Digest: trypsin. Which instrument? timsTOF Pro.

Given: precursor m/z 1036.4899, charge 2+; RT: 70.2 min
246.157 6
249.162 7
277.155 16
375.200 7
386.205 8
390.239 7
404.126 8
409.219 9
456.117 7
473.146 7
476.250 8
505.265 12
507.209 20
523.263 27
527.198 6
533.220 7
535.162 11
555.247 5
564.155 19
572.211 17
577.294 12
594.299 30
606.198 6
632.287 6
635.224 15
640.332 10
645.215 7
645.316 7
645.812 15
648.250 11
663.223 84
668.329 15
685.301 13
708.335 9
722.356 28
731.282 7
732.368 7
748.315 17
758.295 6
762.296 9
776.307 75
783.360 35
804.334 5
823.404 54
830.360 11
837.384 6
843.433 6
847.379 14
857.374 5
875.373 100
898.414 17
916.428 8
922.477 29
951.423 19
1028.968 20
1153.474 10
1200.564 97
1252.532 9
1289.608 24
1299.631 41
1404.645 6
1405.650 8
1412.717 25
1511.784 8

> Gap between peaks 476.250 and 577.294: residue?
A gap of 101.044 fits threonine (T), residue mass 101.048.

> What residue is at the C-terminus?
R = arginine.

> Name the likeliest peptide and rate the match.
  YIIDYDPQLNEMTTEAR [99%]

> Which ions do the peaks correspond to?
y2 = 246.157, y3 = 375.200, y4 = 476.250, y5 = 577.294, y6 = 708.335, y7 = 837.384, y8 = 951.423, y11 = 1289.608, y11++ = 645.316, y12 = 1404.645, y15++ = 898.414, b2 = 277.155, b3 = 390.239, b4 = 505.265, b5 = 668.329, b6 = 783.360, a2 = 249.162, a5 = 640.332, y12 isotope = 1405.650

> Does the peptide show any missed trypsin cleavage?
The peptide contains none.

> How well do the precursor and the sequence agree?
With a calculated m/z of 1036.4857, the error comes to +4.1 ppm.